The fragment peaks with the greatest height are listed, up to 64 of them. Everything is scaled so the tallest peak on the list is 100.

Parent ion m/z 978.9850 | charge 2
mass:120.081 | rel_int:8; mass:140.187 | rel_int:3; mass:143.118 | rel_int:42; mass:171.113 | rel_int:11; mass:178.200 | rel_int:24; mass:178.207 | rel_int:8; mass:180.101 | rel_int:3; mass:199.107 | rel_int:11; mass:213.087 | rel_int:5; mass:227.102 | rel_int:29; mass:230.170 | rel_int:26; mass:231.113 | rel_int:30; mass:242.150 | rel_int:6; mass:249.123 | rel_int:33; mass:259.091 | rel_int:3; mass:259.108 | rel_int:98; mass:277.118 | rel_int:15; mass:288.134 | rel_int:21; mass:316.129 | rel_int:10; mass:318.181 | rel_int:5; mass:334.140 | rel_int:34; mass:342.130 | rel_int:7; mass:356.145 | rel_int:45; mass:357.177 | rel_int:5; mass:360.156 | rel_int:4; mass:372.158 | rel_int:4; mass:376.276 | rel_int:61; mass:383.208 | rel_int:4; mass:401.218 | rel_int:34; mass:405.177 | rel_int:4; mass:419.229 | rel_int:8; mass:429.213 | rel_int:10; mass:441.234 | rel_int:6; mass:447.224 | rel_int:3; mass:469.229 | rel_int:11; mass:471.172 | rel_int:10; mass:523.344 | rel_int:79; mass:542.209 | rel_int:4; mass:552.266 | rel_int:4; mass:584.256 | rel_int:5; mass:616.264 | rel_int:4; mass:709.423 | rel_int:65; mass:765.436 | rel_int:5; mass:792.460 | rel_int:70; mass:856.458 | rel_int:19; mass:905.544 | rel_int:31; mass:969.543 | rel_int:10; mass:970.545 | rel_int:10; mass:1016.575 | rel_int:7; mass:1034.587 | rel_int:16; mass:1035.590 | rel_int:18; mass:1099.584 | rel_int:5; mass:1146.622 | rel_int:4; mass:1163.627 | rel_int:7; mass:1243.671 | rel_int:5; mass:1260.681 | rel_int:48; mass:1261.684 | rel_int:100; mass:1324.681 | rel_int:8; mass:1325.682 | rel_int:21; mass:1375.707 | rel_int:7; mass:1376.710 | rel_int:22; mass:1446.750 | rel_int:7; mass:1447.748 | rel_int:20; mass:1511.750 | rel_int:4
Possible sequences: {"EFGIADPEEIM(+15.99)WFK(+229.16)": "99%"}
Elemental formula: C89[13C]4H134N17[15N]O26S
Calculated monoisotopic mass: 1955.9542 Da
Precursor mass error: +0.6 ppm
Explained intensity: 64%
Bonds covered: 9 of 13
Fragment annotation: immonium F = 120.081 | intact tag = 230.170 | internal GIA = 242.150 | a2 = 249.123 | b2-H2O = 259.108 | b2 = 277.118 | b3-H2O = 316.129 | internal FGI = 318.181 | b3 = 334.140 | internal DPE = 342.130 | internal PEE = 356.145 | internal GIAD = 357.177 | y1 = 376.276 | a4 = 419.229 | b4-H2O = 429.213 | b4 = 447.224 | internal PEEI = 469.229 | internal DPEE = 471.172 | y2 = 523.344 | internal PEEIM(+15.99) = 616.264 | y3 = 709.423 | y4-CH4SO = 792.460 | y4 = 856.458 | y5-CH4SO = 905.544 | y5 = 969.543 | y5 iso1 = 970.545 | y6-CH4SO = 1034.587 | y6-CH4SO iso1 = 1035.590 | y7-CH4SO = 1163.627 | y8-CH4SO = 1260.681 | y8 = 1324.681 | y9-CH4SO = 1375.707 | y10-CH4SO = 1446.750

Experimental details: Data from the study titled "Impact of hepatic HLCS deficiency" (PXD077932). The sample was taken from Mus musculus. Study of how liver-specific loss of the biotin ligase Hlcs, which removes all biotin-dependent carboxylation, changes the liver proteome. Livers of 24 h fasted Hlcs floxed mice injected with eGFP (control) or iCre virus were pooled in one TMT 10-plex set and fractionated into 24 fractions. The sample: run type: fraction series; material: liver; genotype: Hlcs floxed; time: 24 h fasted; tmt mix: eGFP-injected control and iCre-injected Hlcs liver knockout; fraction: 15. The peptides result from digestion with trypsin. Acquisition details: instrument Orbitrap Fusion Lumos, fragmentation HCD.